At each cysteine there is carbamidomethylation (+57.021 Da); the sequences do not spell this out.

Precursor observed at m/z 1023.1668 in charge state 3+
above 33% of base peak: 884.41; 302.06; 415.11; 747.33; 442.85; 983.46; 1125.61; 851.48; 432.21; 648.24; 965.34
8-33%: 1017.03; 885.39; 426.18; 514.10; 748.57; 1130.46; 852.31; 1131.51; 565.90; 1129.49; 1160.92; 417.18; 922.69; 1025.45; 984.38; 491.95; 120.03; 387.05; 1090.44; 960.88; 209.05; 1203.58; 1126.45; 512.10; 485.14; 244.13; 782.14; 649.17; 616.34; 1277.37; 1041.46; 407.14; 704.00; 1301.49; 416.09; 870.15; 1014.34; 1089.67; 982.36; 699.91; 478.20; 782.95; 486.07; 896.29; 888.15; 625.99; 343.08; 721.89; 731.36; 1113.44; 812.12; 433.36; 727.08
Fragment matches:
432.21	y4
648.24	y6
747.33	y7
884.41	y8
442.85	y8^2
983.46	y9
1130.46	y10
616.34	y11^2
731.36	y13^2
1090.44	y19^2
302.06	b3
415.11	b4
514.10	b5
1025.45	b10
1301.49	b12
1160.92	b21^2
565.90	y10^2 or y15^3
960.88	b18-17^2 or b18-18^2
965.34	y17^2 or b27^3
1017.03	prec-18^3
120.03	imm. F
416.09	b4 isotope
433.36	y4 isotope
649.17	y6 isotope
885.39	y8 isotope
984.38	y9 isotope
1131.51	y10 isotope
Sequence: DGEIVFGVAHIYASFN(deam)DTFVHVTDLSGR - 55% / DGEIVFGVAHIYASFNDTFVHVTDLSGR with an M+1 precursor - 40%
The 1 Da shift has two readings: isotope or deamidation.
Species: Drosophila melanogaster

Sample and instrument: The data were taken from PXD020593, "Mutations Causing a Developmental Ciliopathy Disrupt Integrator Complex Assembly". Species in the dataset: Drosophila melanogaster and Homo sapiens. The protein sample was treated with trypsin for digestion. The mass spectrometer used for acquisition was Orbitrap Fusion. Fragments were measured at unit resolution, so match them within 0.5 m/z.